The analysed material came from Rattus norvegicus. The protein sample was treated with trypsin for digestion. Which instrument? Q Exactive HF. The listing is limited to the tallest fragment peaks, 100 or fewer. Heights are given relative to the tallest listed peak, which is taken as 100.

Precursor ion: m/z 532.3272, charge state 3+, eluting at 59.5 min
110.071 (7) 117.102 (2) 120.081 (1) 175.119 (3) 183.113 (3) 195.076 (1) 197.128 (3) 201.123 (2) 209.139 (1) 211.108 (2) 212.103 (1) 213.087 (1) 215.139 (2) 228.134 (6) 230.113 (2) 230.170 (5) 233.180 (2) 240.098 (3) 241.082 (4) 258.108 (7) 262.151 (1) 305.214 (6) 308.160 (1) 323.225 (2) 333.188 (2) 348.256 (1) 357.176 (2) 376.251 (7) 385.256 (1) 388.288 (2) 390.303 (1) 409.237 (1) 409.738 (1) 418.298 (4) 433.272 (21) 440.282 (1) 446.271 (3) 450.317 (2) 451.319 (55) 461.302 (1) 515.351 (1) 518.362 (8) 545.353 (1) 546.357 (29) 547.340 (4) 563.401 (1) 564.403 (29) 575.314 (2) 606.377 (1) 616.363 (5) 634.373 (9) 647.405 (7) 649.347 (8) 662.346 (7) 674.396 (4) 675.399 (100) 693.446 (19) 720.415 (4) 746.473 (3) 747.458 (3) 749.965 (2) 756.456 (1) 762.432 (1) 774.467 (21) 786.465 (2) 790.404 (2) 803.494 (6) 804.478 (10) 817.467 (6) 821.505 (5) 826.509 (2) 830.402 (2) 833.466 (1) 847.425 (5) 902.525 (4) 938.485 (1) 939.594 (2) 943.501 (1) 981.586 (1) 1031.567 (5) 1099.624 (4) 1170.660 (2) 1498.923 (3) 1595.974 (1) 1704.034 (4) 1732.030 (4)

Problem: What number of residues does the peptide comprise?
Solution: It contains 9 residues.

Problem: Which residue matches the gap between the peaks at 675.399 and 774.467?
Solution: Difference 99.068, in line with valine (V) (residue mass 99.068).

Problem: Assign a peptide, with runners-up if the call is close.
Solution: (+304.21)-AGIEVQEIK(+304.21)
Estimated confidence: 0.99

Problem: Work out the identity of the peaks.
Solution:
- internal VQ, 228.134
- internal QE-CO, 230.113
- internal QE-H2O, 240.098
- internal QE, 258.108
- cleaved tag, 305.214
- a1, 348.256
- internal EVQ, 357.176
- b1, 376.251
- b2, 433.272
- y1, 451.319
- a3, 518.362
- b3, 546.357
- y2, 564.403
- a4, 647.405
- b4, 675.399
- y3, 693.446
- a5, 746.473
- b5-H2O, 756.456
- b5, 774.467
- y4-H2O, 803.494
- y4-NH3, 804.478
- y4, 821.505
- b6, 902.525
- b7, 1031.567

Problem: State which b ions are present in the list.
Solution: b1, b2, b3, b4, b5, b6 and b7.

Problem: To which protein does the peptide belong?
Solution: Peptidylglycine alpha-amidating monooxygenase (Pam, P14925), residues 823 to 831.

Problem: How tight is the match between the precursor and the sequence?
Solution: The calculated value is m/z 532.3268, and the resulting error is +0.7 ppm.